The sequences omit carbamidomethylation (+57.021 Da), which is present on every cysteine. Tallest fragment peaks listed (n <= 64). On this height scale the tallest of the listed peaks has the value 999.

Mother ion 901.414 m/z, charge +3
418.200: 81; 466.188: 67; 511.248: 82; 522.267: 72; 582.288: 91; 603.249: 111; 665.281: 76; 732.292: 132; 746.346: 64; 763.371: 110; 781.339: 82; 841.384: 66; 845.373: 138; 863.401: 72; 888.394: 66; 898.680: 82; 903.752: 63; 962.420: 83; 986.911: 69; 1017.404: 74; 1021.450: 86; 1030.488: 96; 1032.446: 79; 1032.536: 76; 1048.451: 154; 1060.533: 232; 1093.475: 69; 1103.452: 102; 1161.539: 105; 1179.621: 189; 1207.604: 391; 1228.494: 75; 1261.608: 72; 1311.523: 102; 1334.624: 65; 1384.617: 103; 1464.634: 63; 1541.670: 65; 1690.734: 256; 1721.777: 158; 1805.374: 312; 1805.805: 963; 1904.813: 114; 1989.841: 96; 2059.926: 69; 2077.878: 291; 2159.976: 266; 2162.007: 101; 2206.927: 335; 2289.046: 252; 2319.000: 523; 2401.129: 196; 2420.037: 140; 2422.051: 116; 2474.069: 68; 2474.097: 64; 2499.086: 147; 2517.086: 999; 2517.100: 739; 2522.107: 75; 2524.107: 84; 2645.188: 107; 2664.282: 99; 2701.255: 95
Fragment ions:
511.248: y4+
582.288: y5+ +A
1048.451: y9+
1161.539: y10+ +L
1989.841: y18+
1103.452: y20++ +ES
2319.000: y21+ +L
2420.037: y22+ +T
2517.100: y23+ +P
2645.188: y24+ +K
1541.670: b15+
986.911: y18-NH3++
2499.086: y23-H2O+
First choice: GKPTLESSSDAMTVVLSTDYANSYK, carrying a potassium ion in place of a proton (+37.956 Da) at an undetermined site
Match confidence: uncertain
Neutral mass: 2701.220 Da

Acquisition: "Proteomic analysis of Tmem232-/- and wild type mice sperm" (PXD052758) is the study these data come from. Species: Mus musculus. The digestion used trypsin. MS/MS acquired on timsTOF Pro. Charge deconvolution was applied to those fragments whose charge was readable.